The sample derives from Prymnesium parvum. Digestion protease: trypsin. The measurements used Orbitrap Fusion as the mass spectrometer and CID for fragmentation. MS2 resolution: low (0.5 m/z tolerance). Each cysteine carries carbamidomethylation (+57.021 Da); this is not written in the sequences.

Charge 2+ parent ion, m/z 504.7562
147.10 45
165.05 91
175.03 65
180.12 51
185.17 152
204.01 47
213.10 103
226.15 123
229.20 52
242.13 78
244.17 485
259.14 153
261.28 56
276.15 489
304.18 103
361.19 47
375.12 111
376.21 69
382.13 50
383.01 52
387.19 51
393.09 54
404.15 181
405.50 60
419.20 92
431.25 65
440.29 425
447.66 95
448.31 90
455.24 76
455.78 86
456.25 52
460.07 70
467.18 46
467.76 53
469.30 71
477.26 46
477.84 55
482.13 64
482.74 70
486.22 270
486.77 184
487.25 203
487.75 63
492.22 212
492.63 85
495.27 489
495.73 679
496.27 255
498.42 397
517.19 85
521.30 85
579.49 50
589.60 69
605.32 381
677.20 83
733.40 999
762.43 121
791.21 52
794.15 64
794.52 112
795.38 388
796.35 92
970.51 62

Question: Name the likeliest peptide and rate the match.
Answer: FQQLSTER, 99%

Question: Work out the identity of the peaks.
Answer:
- y1, 175.03
- b2-NH3, 259.14
- b2, 276.15
- y2, 304.18
- b3, 404.15
- y7^2, 431.25
- y4, 492.22
- p-H2O^2, 495.73
- b4, 517.19
- y5, 605.32
- y6, 733.40

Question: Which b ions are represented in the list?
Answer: b2, b3 and b4.